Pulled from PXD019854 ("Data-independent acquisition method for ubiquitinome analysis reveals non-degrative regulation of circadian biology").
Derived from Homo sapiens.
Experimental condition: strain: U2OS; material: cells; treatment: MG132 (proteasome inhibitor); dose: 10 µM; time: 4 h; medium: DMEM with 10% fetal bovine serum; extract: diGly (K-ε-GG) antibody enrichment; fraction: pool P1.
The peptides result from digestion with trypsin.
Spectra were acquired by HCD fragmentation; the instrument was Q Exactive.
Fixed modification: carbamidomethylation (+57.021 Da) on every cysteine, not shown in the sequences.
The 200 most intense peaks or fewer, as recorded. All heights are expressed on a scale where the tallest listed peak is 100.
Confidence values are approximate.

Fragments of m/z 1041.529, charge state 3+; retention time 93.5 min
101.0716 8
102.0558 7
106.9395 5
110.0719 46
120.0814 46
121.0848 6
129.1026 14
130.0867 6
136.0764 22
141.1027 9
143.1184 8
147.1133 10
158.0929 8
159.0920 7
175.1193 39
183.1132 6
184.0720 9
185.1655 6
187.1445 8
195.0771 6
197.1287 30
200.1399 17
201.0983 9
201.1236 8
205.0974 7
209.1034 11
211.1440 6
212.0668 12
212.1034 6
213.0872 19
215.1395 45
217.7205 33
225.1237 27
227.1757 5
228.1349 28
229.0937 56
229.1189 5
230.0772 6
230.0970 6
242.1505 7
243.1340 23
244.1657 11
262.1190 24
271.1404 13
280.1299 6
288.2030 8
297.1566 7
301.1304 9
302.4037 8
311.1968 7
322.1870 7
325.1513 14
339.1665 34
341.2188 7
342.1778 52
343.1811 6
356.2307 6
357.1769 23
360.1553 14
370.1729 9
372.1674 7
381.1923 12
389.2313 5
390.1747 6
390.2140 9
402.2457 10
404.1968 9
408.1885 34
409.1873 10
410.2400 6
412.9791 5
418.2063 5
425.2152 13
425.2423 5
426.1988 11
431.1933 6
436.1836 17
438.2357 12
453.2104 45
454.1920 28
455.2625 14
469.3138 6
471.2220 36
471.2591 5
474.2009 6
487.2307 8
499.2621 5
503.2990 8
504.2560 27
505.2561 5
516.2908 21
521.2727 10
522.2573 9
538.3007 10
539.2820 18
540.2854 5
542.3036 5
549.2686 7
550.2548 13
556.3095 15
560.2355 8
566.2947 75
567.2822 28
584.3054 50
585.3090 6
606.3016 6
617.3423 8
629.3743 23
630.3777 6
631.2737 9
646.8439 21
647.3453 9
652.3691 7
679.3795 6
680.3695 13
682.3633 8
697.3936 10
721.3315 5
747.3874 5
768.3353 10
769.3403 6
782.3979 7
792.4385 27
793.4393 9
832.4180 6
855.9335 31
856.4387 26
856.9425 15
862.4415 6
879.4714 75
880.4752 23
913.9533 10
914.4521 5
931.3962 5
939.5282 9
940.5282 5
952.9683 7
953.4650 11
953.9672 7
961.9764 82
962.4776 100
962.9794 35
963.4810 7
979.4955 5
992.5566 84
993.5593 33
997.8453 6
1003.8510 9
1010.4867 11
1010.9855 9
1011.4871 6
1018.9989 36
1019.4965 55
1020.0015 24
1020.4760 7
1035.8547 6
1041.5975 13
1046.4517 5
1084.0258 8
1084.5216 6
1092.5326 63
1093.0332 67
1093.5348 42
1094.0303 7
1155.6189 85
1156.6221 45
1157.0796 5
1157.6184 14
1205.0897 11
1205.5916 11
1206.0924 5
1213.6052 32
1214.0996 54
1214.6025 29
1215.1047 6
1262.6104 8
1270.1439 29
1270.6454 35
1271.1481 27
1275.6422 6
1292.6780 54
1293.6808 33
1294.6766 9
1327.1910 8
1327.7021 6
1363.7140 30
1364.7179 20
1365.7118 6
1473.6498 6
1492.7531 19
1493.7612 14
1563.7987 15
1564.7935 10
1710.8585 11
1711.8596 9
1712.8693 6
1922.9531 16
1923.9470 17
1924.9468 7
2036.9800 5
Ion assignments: y1 +R = 175.1193; y2 +L = 288.2030; y3 +N = 402.2457; y4 +N = 516.2908; y5 +L = 629.3743; y6 +Y = 792.4385; y7 +S = 879.4714; y8 +L = 992.5566; y9 +Y = 1155.6189; y10 +H = 1292.6780; y10(2+) = 646.8439; y11 +A = 1363.7140; y11(2+) = 682.3633; y12 +E = 1492.7531; y13 +A = 1563.7987; y13(2+) = 782.3979; y14 +F = 1710.8585; y14(2+) = 855.9335; y16 +PD = 1922.9531; y16(2+) = 961.9764; y17 +N = 2036.9800; y17(2+) = 1018.9989; y18(2+) +F = 1092.5326; y19(2+) +K[GG] = 1213.6052; y20(2+) +L = 1270.1439; b2 +EL = 243.1340; b3 +N = 357.1769; b4 +N = 471.2220; b5 +L = 584.3054; b6 +L = 697.3936; b7 +K[GG] = 939.5282; y1-NH3 = 158.0929; y4-NH3 = 499.2621; y7-NH3 = 862.4415; y10-NH3 = 1275.6422; y16-H2O(2+) = 952.9683; y16-NH3(2+) = 953.4650; y17-NH3(2+) = 1010.4867; y18-NH3(2+) = 1084.0258; y19-NH3(2+) = 1205.0897; b2-H2O = 225.1237; b3-H2O = 339.1665; b4-H2O = 453.2104; b4-NH3 = 454.1920; b5-H2O = 566.2947; b5-NH3 = 567.2822; b6-H2O = 679.3795; b6-NH3 = 680.3695; b19-H2O(2+) = 1157.0796; a1 = 102.0558; a2 = 215.1395; a5 = 556.3095; precursor-NH3(3+) = 1035.8547; internal LS-H2O = 183.1132; internal LN-CO = 200.1399; internal NN-CO = 201.0983; internal LS = 201.1236; internal AH = 209.1034; internal NP = 212.1034; internal PD = 213.0872; internal LL = 227.1757; internal LN = 228.1349; internal NN = 229.0937; internal FN = 262.1190; internal HY = 301.1304; internal NLL = 341.2188; internal LNN = 342.1778; internal LK[GG] = 356.2307; internal PDF = 360.1553; internal AHY = 372.1674; internal K[GG]F = 390.2140; internal AEAH = 409.1873; internal PDFA = 431.1933; internal LNNL = 455.2625; internal LLK[GG] = 469.3138; internal FNPD = 474.2009; internal LK[GG]F = 503.2990; internal K[GG]FN = 504.2560; internal PDFAE = 560.2355; internal LK[GG]FN = 617.3423; internal PDFAEA = 631.2737; Imm-H = 110.0719; Imm-F = 120.0814; Imm-Y = 136.0764; Imm-F 13C = 121.0848; internal NN 13C = 230.0970; internal LNN 13C = 343.1811; internal K[GG]FN 13C = 505.2561; b5 13C = 585.3090; y5 13C = 630.3777; y10(2+) 13C = 647.3453; y6 13C = 793.4393; y14(2+) 13C = 856.4387; y14(2+) 13C2 = 856.9425; y7 13C = 880.4752; b7 13C = 940.5282; y16-NH3(2+) 13C = 953.9672; y16(2+) 13C = 962.4776; y16(2+) 13C2 = 962.9794; y16(2+) 13C3 = 963.4810; y8 13C = 993.5593; y17-NH3(2+) 13C = 1010.9855; y17-NH3(2+) 13C2 = 1011.4871; y17(2+) 13C = 1019.4965; y17(2+) 13C2 = 1020.0015; y18-NH3(2+) 13C = 1084.5216; y18(2+) 13C = 1093.0332; y18(2+) 13C2 = 1093.5348; y18(2+) 13C3 = 1094.0303; y9 13C = 1156.6221; y9 13C2 = 1157.6184; y19-NH3(2+) 13C = 1205.5916; y19-NH3(2+) 13C2 = 1206.0924; y19(2+) 13C = 1214.0996; y19(2+) 13C2 = 1214.6025; y19(2+) 13C3 = 1215.1047; y20(2+) 13C = 1270.6454; y20(2+) 13C2 = 1271.1481; y10 13C = 1293.6808; y10 13C2 = 1294.6766; y11 13C = 1364.7179; y11 13C2 = 1365.7118; y12 13C = 1493.7612; y13 13C = 1564.7935; y14 13C = 1711.8596; y14 13C2 = 1712.8693; y16 13C = 1923.9470; y16 13C2 = 1924.9468
First choice: ELNNLLK[GG]FNPDFAEAHYLSYLNNLR - 99%
Chemical formula: C142H212N38O42 | Theoretical neutral mass: 3121.5621 Da | From protein: Anaphase-promoting complex subunit 5 (ANAPC5, Q9UJX4) | Observed mass: 3121.565 Da